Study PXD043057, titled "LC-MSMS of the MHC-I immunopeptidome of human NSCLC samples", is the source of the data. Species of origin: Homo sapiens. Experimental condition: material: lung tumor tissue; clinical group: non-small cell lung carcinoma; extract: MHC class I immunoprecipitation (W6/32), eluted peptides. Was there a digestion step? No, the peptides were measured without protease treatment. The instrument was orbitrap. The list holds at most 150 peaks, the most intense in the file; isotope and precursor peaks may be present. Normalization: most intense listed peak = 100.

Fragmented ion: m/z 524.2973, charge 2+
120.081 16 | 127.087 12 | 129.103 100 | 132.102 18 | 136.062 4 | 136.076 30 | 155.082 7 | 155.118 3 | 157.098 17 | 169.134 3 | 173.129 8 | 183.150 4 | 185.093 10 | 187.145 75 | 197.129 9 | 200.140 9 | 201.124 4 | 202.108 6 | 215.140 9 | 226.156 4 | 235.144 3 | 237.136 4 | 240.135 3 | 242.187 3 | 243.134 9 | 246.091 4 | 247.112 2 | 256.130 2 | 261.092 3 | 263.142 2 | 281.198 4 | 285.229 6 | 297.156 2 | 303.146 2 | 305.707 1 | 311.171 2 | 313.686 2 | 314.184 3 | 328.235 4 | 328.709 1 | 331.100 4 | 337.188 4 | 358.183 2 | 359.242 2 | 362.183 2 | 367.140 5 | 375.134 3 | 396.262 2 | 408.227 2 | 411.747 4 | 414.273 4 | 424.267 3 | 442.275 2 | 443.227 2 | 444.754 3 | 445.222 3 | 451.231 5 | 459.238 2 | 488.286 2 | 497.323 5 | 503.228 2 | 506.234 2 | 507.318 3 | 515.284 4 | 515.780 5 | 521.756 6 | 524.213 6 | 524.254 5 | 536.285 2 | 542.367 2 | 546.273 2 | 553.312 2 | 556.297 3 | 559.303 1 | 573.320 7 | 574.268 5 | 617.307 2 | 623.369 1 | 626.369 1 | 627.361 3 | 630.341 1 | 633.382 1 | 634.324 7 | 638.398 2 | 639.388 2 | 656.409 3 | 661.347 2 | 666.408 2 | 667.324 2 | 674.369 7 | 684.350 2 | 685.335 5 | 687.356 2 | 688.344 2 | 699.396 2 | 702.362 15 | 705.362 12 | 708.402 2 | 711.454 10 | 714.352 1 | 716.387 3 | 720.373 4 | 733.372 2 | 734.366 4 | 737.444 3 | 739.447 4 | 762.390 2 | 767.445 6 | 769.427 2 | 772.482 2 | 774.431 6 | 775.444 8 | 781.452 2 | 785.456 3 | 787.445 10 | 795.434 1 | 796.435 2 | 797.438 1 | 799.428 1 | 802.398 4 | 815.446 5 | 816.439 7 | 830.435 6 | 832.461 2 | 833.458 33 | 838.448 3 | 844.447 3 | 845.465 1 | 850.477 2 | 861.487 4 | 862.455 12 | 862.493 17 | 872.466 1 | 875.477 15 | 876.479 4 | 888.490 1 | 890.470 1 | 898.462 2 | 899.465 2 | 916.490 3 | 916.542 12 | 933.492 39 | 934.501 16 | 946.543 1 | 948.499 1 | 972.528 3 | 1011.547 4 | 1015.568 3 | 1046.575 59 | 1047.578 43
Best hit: TLKAKNMEI
P(correct): 99%
Modifications: none; Formula: C45H82N12O14S; Monoisotopic mass: 1046.5794 Da; Share of listed intensity explained: 24%; Bond coverage: 8 of 8; Protein's organism: Homo sapiens; Precursor neutral mass: 1046.580 Da
Peak labels:
y1: 132.102
y4: 506.234
y5: 634.324
y6: 705.362
y7: 833.458
y8: 946.543
b2: 215.140
b4: 414.273
b5: 542.367
b6: 656.409
b6++: 328.709
b7: 787.445
b8: 916.490
y2-H2O: 243.134
y6-H2O: 687.356
y7-H2O: 815.446
y7-NH3: 816.439
y7-H2O++: 408.227
b2-H2O: 197.129
b4-H2O: 396.262
b6-H2O: 638.398
b6-NH3: 639.388
a2: 187.145
precursor-NH3++: 515.780
internal AKN: 314.184
internal KAK: 328.235
internal NME: 375.134
internal AKNM: 445.222
internal KNME: 503.228